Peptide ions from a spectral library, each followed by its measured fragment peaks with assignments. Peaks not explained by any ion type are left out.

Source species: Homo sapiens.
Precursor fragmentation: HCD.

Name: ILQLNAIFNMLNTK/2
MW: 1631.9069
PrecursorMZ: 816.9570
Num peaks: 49
120.0807 6 immonium F
129.1019 10 y1-H2O
130.0859 7 y1-NH3
147.1121 13 y1
186.0869 5 int NA
199.1796 79 a2
214.1538 18 int LQ-CO
216.0973 7 int NT
227.1742 61 b2
228.1334 15 int LN
230.1489 7 y2-H2O
242.1487 60 int LQ
246.0911 3 int NM
248.1594 26 y2
262.1179 13 int FN
299.1703 32 int LNA
344.1915 8 y3-H2O
345.1745 24 y3-NH3
355.2324 98 b3
356.1906 11 int QLN
359.1734 10 int NML
362.2018 64 y3
375.2008 7 int IFN
393.1555 14 int FNM
412.2518 12 int LNAI
427.2281 9 int QLNA
458.2598 5 y4-NH3
468.3165 8 b4
475.2847 40 y4
565.3326 19 b5-NH3
606.3232 26 y5
636.3658 12 b6-NH3
653.3967 13 b6
694.8687 21 y12-H2O^2+
703.3419 11 y6-NH3
720.3666 48 y6
849.4277 6 y7-H2O
850.4141 13 y7-NH3
867.4357 100 y7
963.5009 6 y8-NH3
980.5201 59 y8
1034.5365 5 y9-NH3
1051.5564 43 y9
1147.5884 5 y10-H2O
1148.5773 15 y10-NH3
1165.5981 65 y10
1261.6647 6 y11-NH3
1278.6816 37 y11
1389.7164 7 y12-NH3
Match confidence: 0.99

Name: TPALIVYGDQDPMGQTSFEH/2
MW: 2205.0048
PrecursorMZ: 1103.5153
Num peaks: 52
101.0717 3 immonium Q
110.0721 14 immonium H
120.0814 14 immonium F
136.0761 12 immonium Y
141.1024 7 int PA-CO
156.0774 26 y1
169.0977 26 int PA
171.1133 12 a2
181.0984 4 b2-H2O
185.1291 2 int AL
185.1651 2 int IV-CO
199.1085 24 b2
213.1609 3 int IV
227.1767 3 int LI
252.1352 11 b3-H2O
267.1093 8 y2-H2O
270.1458 86 b3
277.1194 2 int FE
282.1821 48 int PAL
285.1201 7 y2
298.2142 2 int ALI
355.2346 34 a4
365.2183 19 b4-H2O
383.2302 100 b4
395.2674 27 int PALI
414.1817 4 y3-H2O
432.1839 3 y3
468.3195 22 a5
478.3036 23 b5-H2O
494.3326 16 int PALIV
496.3151 65 b5
519.2213 10 y4
567.3859 11 a6
577.3741 20 b6-H2O
595.3826 37 b6
602.2586 2 y5-H2O
620.2696 16 y5
657.3971 4 int PALIVY
731.3099 3 y6-NH3
740.4434 5 b7-H2O
758.4412 9 b7
805.3516 15 y7
930.4944 3 b9
1015.4357 3 y9-H2O
1033.4456 54 y9
1094.9919 3 precursor-NH3^2+
1148.4663 8 y10
1259.5031 4 y11-NH3
1276.5167 7 y11
1448.5671 23 y13
1611.6427 20 y14
1710.7083 14 y15
Match confidence: 0.99

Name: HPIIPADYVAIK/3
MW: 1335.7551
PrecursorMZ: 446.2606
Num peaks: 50
110.0720 15 immonium H
129.1028 16 y1-H2O
130.0867 18 y1-NH3
136.0761 42 immonium Y
141.1026 10 int PA-CO
143.1182 2 int VA-CO
147.1132 37 y1
157.1341 7 int AI-CO
169.0975 7 int PA
171.1131 4 int VA
183.1498 8 int PI-CO
185.1285 2 int AI
207.1252 2 a2
211.1447 14 int PI
217.1093 1 b2-H2O
235.1200 58 b2
235.1442 9 int YV-CO
242.1861 3 y2-H2O
251.1032 13 int DY-CO
260.1975 17 y2
263.1400 8 int YV
279.0983 13 int DY
279.6738 7 b5^2+
284.1247 23 int PAD
297.1874 2 y5^2+
324.2287 7 int PII
330.1932 69 b3-H2O
331.2352 28 y3
334.1773 10 int YVA
348.2039 42 b3
350.1356 4 int ADY
378.1668 17 int DYV
429.7396 2 y8-H2O^2+
430.3034 20 y4
433.2940 12 a4
438.7461 13 y8^2+
443.2779 23 b4-H2O
449.2044 18 int ADYV
461.2883 100 b4
546.2607 3 int PADYV
593.3674 16 y5
611.3699 4 b6-H2O
617.2947 5 int PADYVA
629.3776 3 b6
708.3943 27 y6
726.3945 11 b7-H2O
744.4069 8 b7
779.4314 15 y7
876.4840 7 y8
907.4661 3 b8
Match confidence: 0.99

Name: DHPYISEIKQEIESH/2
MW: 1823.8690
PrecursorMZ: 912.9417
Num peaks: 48
136.0758 8 immonium Y
156.0768 37 y1
201.1227 2 int IS
225.0984 22 a2
233.1280 10 int PY-CO
235.0810 5 b2-H2O
243.1095 27 y2
243.1323 4 int EI
253.0931 100 b2
261.1232 15 int PY
350.1453 8 b3
354.1383 3 y3-H2O
372.1500 10 y3
374.2057 8 int PYI
461.2385 3 int PYIS
485.2294 10 y4
513.2090 12 b4
590.2816 10 int PYISE
598.2990 3 a5
614.2759 3 y5
626.2921 15 b5
703.3601 6 int PYISEI
725.3064 6 y6-NH3
738.3671 5 y12^2+
742.3403 8 y6
786.8987 57 y13^2+
846.4280 9 y14-H2O^2+
855.4263 7 y14^2+
855.9277 8 y14^2+ isotope
870.4283 10 y7
903.9316 7 precursor-H2O^2+
904.4365 13 precursor-NH3^2+
955.4484 8 b8
983.5115 7 y8
1083.5457 4 b9
1112.5482 3 y9
1113.5530 3 y9 isotope
1193.5814 6 b10-H2O
1199.5852 26 y10
1211.5955 6 b10
1312.6748 14 y11
1340.6510 6 b11
1453.7366 3 b12
1475.7380 9 y12
1554.7762 7 y13-H2O
1572.7847 48 y13
1582.7710 9 b13
1669.8163 3 b14
Match confidence: 0.99

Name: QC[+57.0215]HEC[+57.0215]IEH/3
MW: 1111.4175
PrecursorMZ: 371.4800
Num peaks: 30
101.0711 6 a1
102.0554 21 immonium E
110.0716 100 immonium H
133.0428 5 immonium C(cam)
156.0768 94 y1
204.5756 6 b3-H2O^2+
205.0682 2 b3-NH3^2+
267.1086 54 y2-H2O
269.0977 3 b4-H2O^2+
271.0854 6 b2-H2O
272.0688 5 b2-NH3
285.1194 27 y2
298.0955 7 int C[+57.0215]H
349.1120 4 b5-H2O^2+
349.6084 2 b5-NH3^2+
365.4766 16 precursor-H2O^3+
398.2025 12 y3
403.1639 4 int EC[+57.0215]I
408.1439 10 b3-H2O
409.1274 16 b3-NH3
412.6718 10 y6^2+
492.6852 5 y7^2+
537.1870 6 b4-H2O
538.1702 14 b4-NH3
555.1943 7 b4
558.2331 6 y4
669.2614 6 y5-H2O
687.2750 5 y5
698.2047 14 b5-NH3
811.2789 2 b6-NH3
Match confidence: 0.99